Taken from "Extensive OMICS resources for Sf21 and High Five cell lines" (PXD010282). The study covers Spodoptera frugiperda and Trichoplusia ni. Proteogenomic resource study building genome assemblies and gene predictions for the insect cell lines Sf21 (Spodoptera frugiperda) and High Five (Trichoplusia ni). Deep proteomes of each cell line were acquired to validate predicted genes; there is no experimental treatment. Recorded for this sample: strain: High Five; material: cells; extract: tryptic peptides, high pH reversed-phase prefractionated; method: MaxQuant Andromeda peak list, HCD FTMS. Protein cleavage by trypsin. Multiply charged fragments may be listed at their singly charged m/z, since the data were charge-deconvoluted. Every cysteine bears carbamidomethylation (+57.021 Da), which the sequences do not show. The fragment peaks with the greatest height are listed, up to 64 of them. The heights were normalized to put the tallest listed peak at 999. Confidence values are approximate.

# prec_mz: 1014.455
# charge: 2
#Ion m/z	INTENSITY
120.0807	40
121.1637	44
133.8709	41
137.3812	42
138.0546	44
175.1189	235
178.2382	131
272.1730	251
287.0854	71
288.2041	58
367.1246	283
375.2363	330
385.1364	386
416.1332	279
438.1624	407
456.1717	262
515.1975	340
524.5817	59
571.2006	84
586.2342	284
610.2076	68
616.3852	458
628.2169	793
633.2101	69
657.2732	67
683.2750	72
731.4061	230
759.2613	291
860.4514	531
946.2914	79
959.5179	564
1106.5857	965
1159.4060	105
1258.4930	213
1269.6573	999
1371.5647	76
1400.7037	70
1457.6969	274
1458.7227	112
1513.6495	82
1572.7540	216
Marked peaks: 175.12 is y1, 288.20 is y2, 375.24 is y3, 616.39 is y6, 731.41 is y7, 860.45 is y8, 959.52 is y9, 1106.59 is y10, 1269.66 is y11, 1400.70 is y12, 1457.70 is y13, 1572.75 is y14, 385.14 is b4, 456.17 is b5, 571.20 is b6, 628.22 is b7, 759.26 is b8, 367.12 is b4-H2O, 438.16 is b5-H2O, 610.21 is b7-H2O, 120.08 is imm F
Ranking:
* [-17.0265]-QGDTADGMYFVEDGAISIR - confident
Calculated mass: 2026.8942 Da | Intensity explained: 75% | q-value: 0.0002 | Source protein: cAMP-dependent protein kinase type II regulatory subunit (LOC113494793, A0A7E5VLJ2) | Residues: 277-295 | Species: Trichoplusia ni | Order taken from the database: Q1-T4, G14-I16